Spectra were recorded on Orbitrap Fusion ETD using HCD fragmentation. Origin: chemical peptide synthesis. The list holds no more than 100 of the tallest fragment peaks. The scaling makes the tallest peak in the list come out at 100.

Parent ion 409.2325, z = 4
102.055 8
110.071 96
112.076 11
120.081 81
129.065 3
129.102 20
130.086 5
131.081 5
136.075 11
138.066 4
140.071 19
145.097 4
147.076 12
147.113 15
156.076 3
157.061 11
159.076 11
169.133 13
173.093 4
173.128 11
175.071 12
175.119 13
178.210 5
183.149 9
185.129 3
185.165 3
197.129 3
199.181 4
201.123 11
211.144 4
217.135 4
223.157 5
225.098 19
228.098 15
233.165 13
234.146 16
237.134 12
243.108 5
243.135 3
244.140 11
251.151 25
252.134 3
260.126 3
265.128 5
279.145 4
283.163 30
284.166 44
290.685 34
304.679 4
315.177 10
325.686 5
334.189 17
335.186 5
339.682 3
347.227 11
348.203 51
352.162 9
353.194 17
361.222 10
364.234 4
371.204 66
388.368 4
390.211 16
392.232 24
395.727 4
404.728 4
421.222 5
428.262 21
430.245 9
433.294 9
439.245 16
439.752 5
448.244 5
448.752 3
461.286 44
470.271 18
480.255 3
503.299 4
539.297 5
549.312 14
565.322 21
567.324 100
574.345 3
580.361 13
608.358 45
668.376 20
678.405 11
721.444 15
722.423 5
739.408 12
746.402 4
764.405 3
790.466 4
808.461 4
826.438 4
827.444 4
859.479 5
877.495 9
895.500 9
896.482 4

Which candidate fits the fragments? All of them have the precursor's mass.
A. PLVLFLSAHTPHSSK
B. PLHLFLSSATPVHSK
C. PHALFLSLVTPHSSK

B, i.e. PLHLFLSSATPVHSK.

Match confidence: almost certain, 99%
Peak labels:
110.071: imm H
120.081: imm F
129.102: y1-H2O
130.086: y1-NH3
131.081: internal SA-CO
145.097: internal AT-CO
147.076: internal SS-CO
147.113: y1
157.061: internal SS-H2O
159.076: internal SA
169.133: internal PV-CO
173.093: internal AT
173.128: internal LS-CO
175.071: internal SS
183.149: a2
197.129: internal PV
201.123: internal LS
211.144: b2
223.157: internal LH-CO
225.098: internal HS
234.146: y2
237.134: internal VH
251.151: internal LH
260.126: internal SAT
284.166: y5 2+
304.679: b5 2+
325.686: y6-H2O 2+
334.189: internal PVH
335.186: internal PVH M+1
348.203: b3
353.194: y3-H2O
361.222: b6 2+
364.234: internal LHL
371.204: y3
395.727: b7-H2O 2+
421.222: internal PVHS
433.294: a4
439.245: b8-H2O 2+
439.752: b8-H2O 2+ M+1
461.286: b4
470.271: y4
549.312: y5-H2O
567.324: y5
580.361: a5
608.358: b5
668.376: y6
721.444: b6
739.408: y7
790.466: b7-H2O
808.461: b7
826.438: y8
827.444: y8 M+1
877.495: b8-H2O
895.500: b8